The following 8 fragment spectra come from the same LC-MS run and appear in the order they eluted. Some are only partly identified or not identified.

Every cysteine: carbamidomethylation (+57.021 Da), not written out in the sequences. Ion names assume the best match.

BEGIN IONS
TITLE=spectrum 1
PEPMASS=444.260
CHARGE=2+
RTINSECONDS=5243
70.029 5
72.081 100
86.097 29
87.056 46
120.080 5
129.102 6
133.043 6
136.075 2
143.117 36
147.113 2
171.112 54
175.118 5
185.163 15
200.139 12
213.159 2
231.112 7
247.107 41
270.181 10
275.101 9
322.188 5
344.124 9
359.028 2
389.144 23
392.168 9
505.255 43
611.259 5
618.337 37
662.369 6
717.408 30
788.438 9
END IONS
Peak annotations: imm(V) = 72.081, imm(L/I) = 86.097, imm(C(cam)) = 133.043, a(2)+ = 143.117, b(2)+ = 171.112, y(1)+ = 175.118, VI-CO internal = 185.163, VI internal = 213.159, b(3)+ = 270.181, y(3)+ = 392.168, y(4)+ = 505.255, y(5)+ = 618.337, y(6)+ = 717.408, y(7)+ = 788.438
Peptide candidates:
#1 VAVILCGR 99%
Matched intensity: 68% | Backbone bonds with an ion: 6 of 7 | Taxon: Pseudomonas putida

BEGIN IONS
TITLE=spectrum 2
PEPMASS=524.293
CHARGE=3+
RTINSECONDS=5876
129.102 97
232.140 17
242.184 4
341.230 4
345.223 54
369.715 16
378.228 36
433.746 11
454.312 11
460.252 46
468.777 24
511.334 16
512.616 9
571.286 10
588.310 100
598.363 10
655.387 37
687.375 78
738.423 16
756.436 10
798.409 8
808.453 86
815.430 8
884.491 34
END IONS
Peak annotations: y(2)+ = 232.140, b(3)+ = 341.230, y(3)+ = 345.223, b(8)-H2O++ = 369.715, b(9)-H2O++ = 433.746, b(4)+ = 454.312, y(4)+ = 460.252, b(5)+ = 511.334, y(5)-NH3+ = 571.286, y(5)+ = 588.310, b(6)+ = 598.363, b(7)+ = 655.387, y(6)+ = 687.375, b(8)-H2O+ = 738.423, b(8)+ = 756.436, y(7)-NH3+ = 798.409, y(7)+ = 815.430, b(9)+ = 884.491
Peptide candidates:
#1 RIALGSGTQVQDIGR 50%
#2 RIAIGSGTQVQDIGR 50%

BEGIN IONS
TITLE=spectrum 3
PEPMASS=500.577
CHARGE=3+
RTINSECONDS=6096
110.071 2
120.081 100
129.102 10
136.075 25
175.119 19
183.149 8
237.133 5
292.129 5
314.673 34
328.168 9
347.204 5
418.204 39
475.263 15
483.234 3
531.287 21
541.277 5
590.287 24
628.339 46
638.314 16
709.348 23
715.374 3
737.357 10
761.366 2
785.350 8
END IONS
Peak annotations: y(1)+ = 175.119, y(5)++ = 314.673, b(3)+ = 328.168, y(3)+ = 418.204, y(4)+ = 531.287, b(5)+ = 541.277, y(5)+ = 628.339, y(6)+ = 715.374, b(7)+ = 785.350
Peptide candidates:
#1 VPMVNEDSPINER 75%
#2 VPMVNEDSPLNER 25%

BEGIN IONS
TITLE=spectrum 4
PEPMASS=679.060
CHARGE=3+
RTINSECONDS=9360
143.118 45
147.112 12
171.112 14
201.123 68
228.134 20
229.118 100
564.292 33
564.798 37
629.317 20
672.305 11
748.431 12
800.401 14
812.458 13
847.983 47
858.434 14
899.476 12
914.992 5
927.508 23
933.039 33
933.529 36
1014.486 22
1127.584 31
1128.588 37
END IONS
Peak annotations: a(2)+ = 143.118, y(1)+ = 147.112, b(2)+ = 171.112, b(3)+ = 228.134, y(15)++ = 748.431, y(16)++ = 812.458, y(17)++ = 847.983, y(10)-NH3+ = 927.508, y(19)++ = 933.039
Peptide candidates:
#1 AVGIAQGIRPQVLDATAGLGK 90%
Matched intensity: 33% | Backbone bonds with an ion: 6 of 20 | Taxon: Pseudomonas putida

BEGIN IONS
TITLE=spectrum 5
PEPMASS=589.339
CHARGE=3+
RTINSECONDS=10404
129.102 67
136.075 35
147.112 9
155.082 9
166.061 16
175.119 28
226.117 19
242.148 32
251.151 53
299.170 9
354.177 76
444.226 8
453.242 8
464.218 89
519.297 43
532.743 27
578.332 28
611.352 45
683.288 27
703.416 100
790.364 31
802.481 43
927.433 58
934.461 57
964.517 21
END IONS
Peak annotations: y(1)-H2O+ = 129.102, y(1)+ = 147.112, APG internal = 226.117, b(2)+ = 242.148, b(3)+ = 299.170, PGAQ internal = 354.177, PGAQV internal = 453.242, y(5)+ = 519.297, y(12)++ = 578.332, b(6)+ = 611.352, y(7)+ = 703.416, y(8)+ = 802.481, b(10)+ = 964.517
Peptide candidates:
#1 LQGQLAPGAQVIAGAMIK 90%
Matched intensity: 53% | Backbone bonds with an ion: 7 of 17 | Taxon: Pseudomonas putida

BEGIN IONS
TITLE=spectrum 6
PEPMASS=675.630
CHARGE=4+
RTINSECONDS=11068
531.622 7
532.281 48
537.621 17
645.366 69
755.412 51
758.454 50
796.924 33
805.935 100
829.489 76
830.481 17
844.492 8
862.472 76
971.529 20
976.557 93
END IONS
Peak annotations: y(4)+ = 532.281, b(15)+++ = 537.621, y(5)+ = 645.366, b(14)++ = 755.412, y(6)+ = 758.454, b(15)-H2O++ = 796.924, b(15)++ = 805.935, y(7)+ = 829.489, b(16)++ = 862.472, b(18)++ = 971.529, y(8)+ = 976.557
Peptide candidates:
#1 RNEALARPVLTSSNTLFAILDNKR 90%
Matched intensity: 95% | Backbone bonds with an ion: 7 of 23 | Taxon: Pseudomonas putida

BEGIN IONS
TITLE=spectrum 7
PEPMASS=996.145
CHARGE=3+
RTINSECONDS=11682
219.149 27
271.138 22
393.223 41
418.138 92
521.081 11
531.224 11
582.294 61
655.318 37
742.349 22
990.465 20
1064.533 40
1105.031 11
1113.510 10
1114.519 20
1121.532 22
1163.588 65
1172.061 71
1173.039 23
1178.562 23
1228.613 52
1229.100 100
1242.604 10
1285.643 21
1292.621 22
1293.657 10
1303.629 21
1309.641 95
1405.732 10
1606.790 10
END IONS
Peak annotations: b(3)+ = 418.138, b(4)+ = 531.224, y(19)++ = 990.465, y(21)++ = 1121.532, y(22)++ = 1172.061, y(23)++ = 1228.613
Peptide candidates:
#1 CEQILTYVEEAEAEASDAHARPAGQLK 60%
#2 something else 40%

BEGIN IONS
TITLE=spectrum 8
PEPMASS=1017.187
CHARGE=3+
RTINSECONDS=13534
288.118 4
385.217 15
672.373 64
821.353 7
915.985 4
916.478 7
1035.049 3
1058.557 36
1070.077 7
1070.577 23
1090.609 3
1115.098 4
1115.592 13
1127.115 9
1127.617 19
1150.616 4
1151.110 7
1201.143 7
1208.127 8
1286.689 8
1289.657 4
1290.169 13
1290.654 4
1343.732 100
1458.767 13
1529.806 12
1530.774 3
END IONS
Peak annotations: TGE internal = 288.118, y(3)+ = 385.217, y(12)++ = 672.373, b(8)+ = 821.353, y(17)++ = 915.985, y(20)++ = 1058.557, y(9)+ = 1090.609, y(21)++ = 1115.098, y(22)++ = 1150.616, y(22)++ isotope = 1151.110, y(23)++ = 1208.127, y(24)++ = 1289.657, y(12)+ = 1343.732, y(13)+ = 1458.767, y(14)+ = 1529.806
Peptide candidates:
#1 IATGEYDALGDISTLADPGVVQHLIDTHK 90%
Matched intensity: 71% | Backbone bonds with an ion: 11 of 28 | Taxon: Pseudomonas putida

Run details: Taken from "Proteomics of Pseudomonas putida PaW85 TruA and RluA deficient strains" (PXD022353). The sample comes from Pseudomonas putida KT2440. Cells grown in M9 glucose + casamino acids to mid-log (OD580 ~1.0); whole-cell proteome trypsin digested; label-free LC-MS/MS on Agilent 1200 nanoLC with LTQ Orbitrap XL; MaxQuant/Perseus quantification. Experimental condition: strain: PaW85 (KT2440 isogenic); material: whole cells; genotype: truA deletion; medium: M9 glucose + casamino acids; time: mid-log phase. For digestion, trypsin was used. Instrument | LTQ Orbitrap XL.